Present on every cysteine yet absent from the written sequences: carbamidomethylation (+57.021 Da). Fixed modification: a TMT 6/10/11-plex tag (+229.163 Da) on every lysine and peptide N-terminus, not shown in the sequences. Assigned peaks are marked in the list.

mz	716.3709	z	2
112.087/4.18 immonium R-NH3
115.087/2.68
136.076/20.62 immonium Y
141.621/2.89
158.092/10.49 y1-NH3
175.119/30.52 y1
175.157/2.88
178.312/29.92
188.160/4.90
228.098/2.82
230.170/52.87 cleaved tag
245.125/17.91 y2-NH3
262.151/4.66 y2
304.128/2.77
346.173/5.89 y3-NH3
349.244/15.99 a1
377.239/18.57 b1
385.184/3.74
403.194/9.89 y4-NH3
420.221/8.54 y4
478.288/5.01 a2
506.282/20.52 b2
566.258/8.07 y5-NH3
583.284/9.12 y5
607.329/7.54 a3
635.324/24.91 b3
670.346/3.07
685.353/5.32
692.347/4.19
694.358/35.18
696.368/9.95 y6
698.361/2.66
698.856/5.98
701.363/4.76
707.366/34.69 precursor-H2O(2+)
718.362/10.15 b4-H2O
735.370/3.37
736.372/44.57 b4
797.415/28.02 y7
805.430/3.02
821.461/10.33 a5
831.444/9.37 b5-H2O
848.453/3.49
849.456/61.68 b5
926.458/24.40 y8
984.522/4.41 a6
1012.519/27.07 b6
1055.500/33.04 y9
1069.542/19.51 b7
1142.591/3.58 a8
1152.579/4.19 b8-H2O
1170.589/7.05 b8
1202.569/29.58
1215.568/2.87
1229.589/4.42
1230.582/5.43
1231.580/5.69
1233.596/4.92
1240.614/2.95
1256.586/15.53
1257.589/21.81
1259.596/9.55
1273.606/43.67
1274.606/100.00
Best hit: FEETLYGTSR, probability 99%
Elemental formula: C61[13C]4H99N14[15N]O21
Theoretical neutral mass: 1430.7244 Da
Mass error: +2.0 ppm
Precursor neutral mass: 1430.727 Da

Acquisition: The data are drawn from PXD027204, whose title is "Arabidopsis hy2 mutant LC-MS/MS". Derived from Arabidopsis thaliana. Conditions of this sample: strain: Col-4; material: seedlings; genotype: wild type; medium: half-strength Murashige and Skoog, 1% sucrose, agar; fraction: 5. Proteolysis was carried out with trypsin. Spectra from Orbitrap Fusion Lumos, fragmentation method HCD.